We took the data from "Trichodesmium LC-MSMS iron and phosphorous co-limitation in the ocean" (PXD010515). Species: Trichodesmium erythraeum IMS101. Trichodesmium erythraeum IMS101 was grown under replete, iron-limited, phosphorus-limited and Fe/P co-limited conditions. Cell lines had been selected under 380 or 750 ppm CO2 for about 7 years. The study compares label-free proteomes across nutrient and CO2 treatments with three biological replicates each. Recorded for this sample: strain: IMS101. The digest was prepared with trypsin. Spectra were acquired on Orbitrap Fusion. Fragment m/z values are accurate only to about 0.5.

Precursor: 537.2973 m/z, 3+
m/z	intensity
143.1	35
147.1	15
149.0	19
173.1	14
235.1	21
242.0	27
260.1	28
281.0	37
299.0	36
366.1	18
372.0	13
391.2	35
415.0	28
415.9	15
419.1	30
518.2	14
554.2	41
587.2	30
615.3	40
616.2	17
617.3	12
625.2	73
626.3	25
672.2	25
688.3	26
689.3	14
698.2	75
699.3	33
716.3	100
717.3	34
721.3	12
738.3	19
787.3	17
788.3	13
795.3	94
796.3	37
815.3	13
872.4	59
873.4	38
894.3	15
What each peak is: 147.1 -> y1+ +K | 260.1 -> y2+ +L | 391.2 -> y3+ +M | 554.2 -> y4+ +Y | 625.2 -> y5+ +A | 738.3 -> y6+ +I | 795.3 -> y7+ +G | 894.3 -> y8+ +V | 419.1 -> b3+ +FDR | 615.3 -> b5+ +PV | 716.3 -> b6+ +T | 815.3 -> b7+ +V | 872.4 -> b8+ +G | 242.0 -> y2-H2O+ | 721.3 -> y6-NH3+ | 698.2 -> b6-H2O+ | 688.3 -> a6+ | 587.2 -> a5+ or y11-H2O++ | 616.2 -> b5+ isotope | 626.3 -> y5+ isotope | 699.3 -> b6-H2O+ isotope | 717.3 -> b6+ isotope | 796.3 -> y7+ isotope | 873.4 -> b8+ isotope
Call: FDRPVTVGIAYMLK, high
Elemental formula: C75H120N18O19S | Intensity explained: 73% | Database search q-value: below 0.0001 | Protein match: DNA-directed RNA polymerase subunit beta (rpoB, Q110H1) | Protein positions: 941-954 | Order taken from the database: F1-R3, P4-V5